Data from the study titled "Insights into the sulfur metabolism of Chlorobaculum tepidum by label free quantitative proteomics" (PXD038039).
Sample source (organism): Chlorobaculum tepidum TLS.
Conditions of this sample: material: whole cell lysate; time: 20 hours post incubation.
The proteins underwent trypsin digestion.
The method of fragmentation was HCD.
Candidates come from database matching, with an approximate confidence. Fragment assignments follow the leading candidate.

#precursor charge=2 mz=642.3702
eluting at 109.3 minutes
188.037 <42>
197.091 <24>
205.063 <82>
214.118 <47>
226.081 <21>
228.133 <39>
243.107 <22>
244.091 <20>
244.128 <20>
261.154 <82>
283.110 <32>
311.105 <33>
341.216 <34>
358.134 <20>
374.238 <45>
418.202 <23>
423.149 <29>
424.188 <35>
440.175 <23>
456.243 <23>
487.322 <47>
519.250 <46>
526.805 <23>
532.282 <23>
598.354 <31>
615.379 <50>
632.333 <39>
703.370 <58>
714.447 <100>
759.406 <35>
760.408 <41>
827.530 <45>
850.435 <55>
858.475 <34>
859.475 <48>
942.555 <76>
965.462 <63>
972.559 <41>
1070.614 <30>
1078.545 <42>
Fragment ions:
714.45,y6
261.15,y2
942.56,y8
615.38,y5
487.32,y4
214.12,b2
374.24,y3
827.53,y7
341.22,int. IVQ
598.35,y5-NH3
1070.61,y9
197.09,b2-NH3
526.81,y9-H2O 2+
440.18,b4-NH3
456.24,int. QDIV
244.13,y2-NH3
358.13,int. NQD
Possible identities: {"VNQDIVQLINK": "99%"}
Mods: none | Error: +1.0 ppm | Bond coverage: 8 of 10 | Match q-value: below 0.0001 | Source protein: Acetylglutamate kinase (argB, P59297) | Precursor neutral mass: 1282.726 Da
Likely co-fragmented peptide: GM(+15.99)IDFAITGADR (2+), giving b2 205.06, y4 418.20, y5 519.25, y6 632.33, y7 703.37, y8 850.44, y9 965.46, y10 1078.55